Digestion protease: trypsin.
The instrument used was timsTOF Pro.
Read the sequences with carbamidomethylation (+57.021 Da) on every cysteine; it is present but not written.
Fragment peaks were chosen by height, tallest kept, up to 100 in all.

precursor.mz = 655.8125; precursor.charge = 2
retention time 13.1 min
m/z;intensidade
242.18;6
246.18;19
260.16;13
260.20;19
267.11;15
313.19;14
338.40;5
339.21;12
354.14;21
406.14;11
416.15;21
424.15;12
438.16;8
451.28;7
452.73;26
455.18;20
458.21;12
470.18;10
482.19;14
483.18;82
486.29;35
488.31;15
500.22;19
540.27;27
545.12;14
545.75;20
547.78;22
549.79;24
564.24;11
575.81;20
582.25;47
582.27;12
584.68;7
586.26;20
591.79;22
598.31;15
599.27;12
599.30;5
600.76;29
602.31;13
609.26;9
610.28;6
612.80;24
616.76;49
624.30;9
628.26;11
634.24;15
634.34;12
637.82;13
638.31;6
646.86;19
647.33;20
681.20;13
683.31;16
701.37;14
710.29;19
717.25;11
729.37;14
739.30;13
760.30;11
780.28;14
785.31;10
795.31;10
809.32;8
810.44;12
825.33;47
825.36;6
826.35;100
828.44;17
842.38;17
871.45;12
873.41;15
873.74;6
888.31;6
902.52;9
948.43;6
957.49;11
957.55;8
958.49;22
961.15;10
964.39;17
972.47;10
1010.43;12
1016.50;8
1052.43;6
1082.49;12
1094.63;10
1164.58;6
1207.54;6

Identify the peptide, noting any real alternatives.
SEHEVQDPELK 99%

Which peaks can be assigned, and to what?
483.18,b4
582.25,b5
825.33,b7
486.29,y4
547.78,y9(2+)
354.14,b3
455.18,a4
260.20,y2
828.44,y7
729.37,y6
810.44,y7-H2O
957.49,y8
564.24,b5-H2O
470.18,internal-QDPE
242.18,y2-H2O

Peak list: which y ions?
y2, y4, y6, y7, y8 and y9.

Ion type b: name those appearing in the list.
b3, b4, b5 and b7.